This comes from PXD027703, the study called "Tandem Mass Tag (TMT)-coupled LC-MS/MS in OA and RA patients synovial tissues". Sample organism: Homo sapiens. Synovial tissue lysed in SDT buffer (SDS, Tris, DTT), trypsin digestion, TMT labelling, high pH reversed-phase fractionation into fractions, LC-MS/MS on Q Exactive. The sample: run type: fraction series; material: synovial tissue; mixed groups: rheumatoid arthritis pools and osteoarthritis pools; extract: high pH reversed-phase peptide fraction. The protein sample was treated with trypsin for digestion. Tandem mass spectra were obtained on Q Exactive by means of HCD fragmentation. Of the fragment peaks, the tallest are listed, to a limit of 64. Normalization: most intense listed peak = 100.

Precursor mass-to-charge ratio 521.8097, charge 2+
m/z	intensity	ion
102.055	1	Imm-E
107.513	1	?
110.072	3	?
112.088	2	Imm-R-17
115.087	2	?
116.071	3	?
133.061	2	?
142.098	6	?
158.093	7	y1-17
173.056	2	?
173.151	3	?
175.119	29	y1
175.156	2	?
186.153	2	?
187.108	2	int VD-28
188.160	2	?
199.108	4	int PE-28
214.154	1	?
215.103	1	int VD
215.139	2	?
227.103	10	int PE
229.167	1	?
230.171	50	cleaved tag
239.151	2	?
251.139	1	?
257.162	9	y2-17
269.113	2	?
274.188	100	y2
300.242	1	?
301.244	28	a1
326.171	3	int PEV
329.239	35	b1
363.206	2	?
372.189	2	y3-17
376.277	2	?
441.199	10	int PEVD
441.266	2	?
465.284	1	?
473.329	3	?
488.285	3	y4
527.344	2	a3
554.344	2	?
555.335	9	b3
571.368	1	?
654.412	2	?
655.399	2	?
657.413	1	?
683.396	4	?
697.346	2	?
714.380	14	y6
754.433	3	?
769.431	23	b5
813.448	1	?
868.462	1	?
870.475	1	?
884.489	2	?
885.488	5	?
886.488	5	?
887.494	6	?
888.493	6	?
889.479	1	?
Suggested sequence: (tmt)-VPEVDVR (98%)
Monoisotopic mass: 1041.6021 Da | Matched intensity: 79% | Protein's organism: Homo sapiens | Neutral mass: 1041.605 Da | Order taken from the database: P2-E3, V4-D5